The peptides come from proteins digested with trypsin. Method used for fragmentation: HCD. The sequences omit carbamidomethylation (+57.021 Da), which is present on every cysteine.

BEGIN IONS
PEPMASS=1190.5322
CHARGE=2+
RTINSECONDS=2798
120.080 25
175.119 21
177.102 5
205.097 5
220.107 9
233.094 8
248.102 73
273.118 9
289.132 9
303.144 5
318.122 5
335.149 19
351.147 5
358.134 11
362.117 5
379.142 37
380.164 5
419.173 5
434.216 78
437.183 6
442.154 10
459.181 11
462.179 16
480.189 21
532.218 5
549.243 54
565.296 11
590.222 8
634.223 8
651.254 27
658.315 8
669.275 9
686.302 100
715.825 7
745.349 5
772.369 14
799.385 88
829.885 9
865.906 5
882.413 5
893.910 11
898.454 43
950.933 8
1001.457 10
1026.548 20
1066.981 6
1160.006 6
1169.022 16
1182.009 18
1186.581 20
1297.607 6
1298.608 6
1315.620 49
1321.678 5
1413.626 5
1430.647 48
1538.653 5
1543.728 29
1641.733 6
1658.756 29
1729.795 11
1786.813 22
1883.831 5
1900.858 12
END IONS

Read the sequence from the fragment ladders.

At charge 2+, a precursor m/z of 1190.5322 gives a neutral mass of 2379.050 Da.

The y-ion series, read from the C-terminus, with a start of 19.018 (water plus a proton):
y1 175.119: +156.101 = R
y2 335.149: +160.030 = C(+57.02)
y3 434.216: +99.067 = V
y4 549.243: +115.027 = D
y5 686.302: +137.059 = H
y6 799.385: +113.083 = L/I
y7 898.454: +99.069 = V
y8 1026.548: +128.094 = K
y9 1186.581: +160.033 = C(+57.02)
y10 1315.620: +129.039 = E
y11 1430.647: +115.027 = D
y12 1543.728: +113.081 = L/I
y13 1658.756: +115.028 = D
y14 1729.795: +71.039 = A
y15 1786.813: +57.018 = G
y16 1900.858: +114.045 = N
Last y ion to MH+: 479.20 = a gap (residues unknown)

Series: b; read from: N-terminus; start: a proton (1.007):
b? 248.102: +247.095 = a gap (residues unknown)
b? 379.142: +131.040 = M
b? 480.189: +101.047 = T
b? 651.254: +171.065 = a gap that may be G + N (this step gives no order)

These singly charged ions give only part of the sequence: (247.095 Da)MTNGADLDECKVLHDVCR. L stands for leucine or isoleucine, which have the same mass.

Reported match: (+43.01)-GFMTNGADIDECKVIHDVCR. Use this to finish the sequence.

Gap 247.095 -> (+43.01)-GF (247.096)
The peptide's calculated mass is 2379.041 Da.

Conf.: confident, 99%
Identified fragments: 120.080 = imm. F | 175.119 = y1 | 220.107 = a2 | 233.094 = internal MT | 248.102 = b2 | 273.118 = internal TNG | 289.132 = internal CK | 318.122 = y2-NH3 | 335.149 = y2 | 351.147 = a3 | 358.134 = internal NGAD | 379.142 = b3 | 380.164 = internal FMT | 434.216 = y3 | 462.179 = b4-H2O | 480.189 = b4 | 532.218 = y4-NH3 | 549.243 = y4 | 634.223 = b6-NH3 | 651.254 = b6 | 658.315 = y10^2+ | 669.275 = y5-NH3 | 686.302 = y5 | 715.825 = y11^2+ | 772.369 = y12^2+ | 799.385 = y6 | 829.885 = y13^2+ | 893.910 = y15^2+ | 898.454 = y7 | 950.933 = y16^2+ | 1001.457 = y17^2+ | 1026.548 = y8 | 1066.981 = y18^2+ | 1182.009 = prec-NH3^2+ | 1186.581 = y9 | 1297.607 = y10-H2O | 1298.608 = y10-H2O iso1 | 1315.620 = y10 | 1413.626 = y11-NH3 | 1430.647 = y11 | 1543.728 = y12 | 1641.733 = y13-NH3 | 1658.756 = y13 | 1729.795 = y14 | 1786.813 = y15 | 1883.831 = y16-NH3 | 1900.858 = y16